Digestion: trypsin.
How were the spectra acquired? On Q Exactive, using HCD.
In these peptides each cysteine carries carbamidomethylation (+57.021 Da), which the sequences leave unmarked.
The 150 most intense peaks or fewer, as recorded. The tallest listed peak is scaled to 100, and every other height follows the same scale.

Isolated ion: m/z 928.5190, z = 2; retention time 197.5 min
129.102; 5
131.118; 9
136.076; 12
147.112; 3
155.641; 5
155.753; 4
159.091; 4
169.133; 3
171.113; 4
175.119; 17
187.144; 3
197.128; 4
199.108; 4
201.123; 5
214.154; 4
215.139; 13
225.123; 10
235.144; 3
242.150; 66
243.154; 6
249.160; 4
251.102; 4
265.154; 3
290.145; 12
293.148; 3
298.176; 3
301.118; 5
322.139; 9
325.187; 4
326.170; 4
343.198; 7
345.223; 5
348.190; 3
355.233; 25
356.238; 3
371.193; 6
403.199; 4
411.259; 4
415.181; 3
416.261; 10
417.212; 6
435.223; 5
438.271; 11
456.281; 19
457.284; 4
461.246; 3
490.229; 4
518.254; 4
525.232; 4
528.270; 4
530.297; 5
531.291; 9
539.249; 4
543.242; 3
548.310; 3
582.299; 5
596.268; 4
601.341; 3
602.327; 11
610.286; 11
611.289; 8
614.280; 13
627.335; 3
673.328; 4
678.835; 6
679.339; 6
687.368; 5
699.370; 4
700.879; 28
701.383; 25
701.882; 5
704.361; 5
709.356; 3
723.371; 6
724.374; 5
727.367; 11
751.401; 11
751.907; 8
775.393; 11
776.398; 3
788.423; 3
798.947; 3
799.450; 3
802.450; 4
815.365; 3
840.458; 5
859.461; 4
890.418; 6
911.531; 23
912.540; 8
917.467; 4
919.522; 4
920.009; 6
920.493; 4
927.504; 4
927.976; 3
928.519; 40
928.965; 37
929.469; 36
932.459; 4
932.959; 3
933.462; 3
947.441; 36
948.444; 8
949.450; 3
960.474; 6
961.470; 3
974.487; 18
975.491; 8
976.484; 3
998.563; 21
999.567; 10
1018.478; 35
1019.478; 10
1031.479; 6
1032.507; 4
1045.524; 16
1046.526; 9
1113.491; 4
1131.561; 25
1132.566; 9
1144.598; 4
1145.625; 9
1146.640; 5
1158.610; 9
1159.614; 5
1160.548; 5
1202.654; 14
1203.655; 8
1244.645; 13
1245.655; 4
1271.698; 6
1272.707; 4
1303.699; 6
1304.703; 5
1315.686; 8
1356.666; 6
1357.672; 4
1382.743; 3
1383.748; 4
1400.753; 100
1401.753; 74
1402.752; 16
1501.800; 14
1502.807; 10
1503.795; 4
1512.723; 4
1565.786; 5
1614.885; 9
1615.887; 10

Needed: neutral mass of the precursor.
Neutral mass: 1855.023 Da; formula: (m/z − 1.00728) × 2.

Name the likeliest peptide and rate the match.
LQLTPTGFSPLVADQLR (0.99)

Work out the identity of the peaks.
175.119,y1
416.261,y3
531.291,y4
602.327,y5
911.531,y8
998.563,y9
1145.625,y10
1202.654,y11
1303.699,y12
1400.753,y13
700.879,y13 2+
1501.800,y14
751.401,y14 2+
1614.885,y15
242.150,b2
355.233,b3
456.281,b4
1382.743,y13-H2O
798.947,y15-H2O 2+
225.123,b2-NH3
438.271,b4-H2O
840.458,b8-H2O
214.154,a2
920.009,precursor-NH3 2+
928.519,precursor 2+
171.113,internal VA
187.144,internal LT-CO
197.128,internal LT-H2O
199.108,internal TP
215.139,internal LT
298.176,internal SPL
325.187,internal QLT-H2O
343.198,internal QLT
403.199,internal PTGF
490.229,internal PTGFS
243.154,b2 13C
356.238,b3 13C
457.284,b4 13C
701.383,y13 2+ 13C
701.882,y13 2+ 13C2
751.907,y14 2+ 13C
799.450,y15-H2O 2+ 13C
912.540,y8 13C
999.567,y9 13C
1203.655,y11 13C
1304.703,y12 13C
1383.748,y13-H2O 13C
1401.753,y13 13C
1402.752,y13 13C2
1502.807,y14 13C
1615.887,y15 13C

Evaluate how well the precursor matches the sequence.
Compared with the calculated m/z (928.5175), the error amounts to +1.7 ppm.

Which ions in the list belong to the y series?
y1, y3, y4, y5, y8, y9, y10, y11, y12, y13, y14 and y15.

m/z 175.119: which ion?
The peak at m/z 175.119 is the ion y1, which here means the last residue (R), charge 1+.

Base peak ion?
m/z 1400.753 is labelled y13, which refers to the last 13 residues (PTGFSPLVADQLR), charge 1+.